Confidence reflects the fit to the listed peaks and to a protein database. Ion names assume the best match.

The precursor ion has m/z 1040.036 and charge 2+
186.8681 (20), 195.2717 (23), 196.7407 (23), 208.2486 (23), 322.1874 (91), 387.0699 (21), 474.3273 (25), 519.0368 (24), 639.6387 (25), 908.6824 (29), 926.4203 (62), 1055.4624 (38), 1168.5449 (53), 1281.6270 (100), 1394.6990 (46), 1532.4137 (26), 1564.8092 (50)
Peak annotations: y2 (322.1874); y8 (926.4203); y9 (1055.4624); y10 (1168.5449); y11 (1281.6270); y12 (1394.6990); y14 (1564.8092)
Best match: TGIGADGLILLETSETADFR
How sure: 0.90
Formula: C90H147N23O33
Theoretical neutral mass: 2078.0532 Da
Cleavages seen: 7 of 19
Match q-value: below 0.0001
Species: Chlorobaculum tepidum
Measured neutral mass: 2078.057 Da
Residues the ladder does not order: T1-D6, G7-L8, T13-D18, F19-R20

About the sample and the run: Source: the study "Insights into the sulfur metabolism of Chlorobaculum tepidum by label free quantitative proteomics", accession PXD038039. The origin of the sample is Chlorobaculum tepidum TLS. The digesting enzyme was trypsin. Note that fragmentation was by HCD.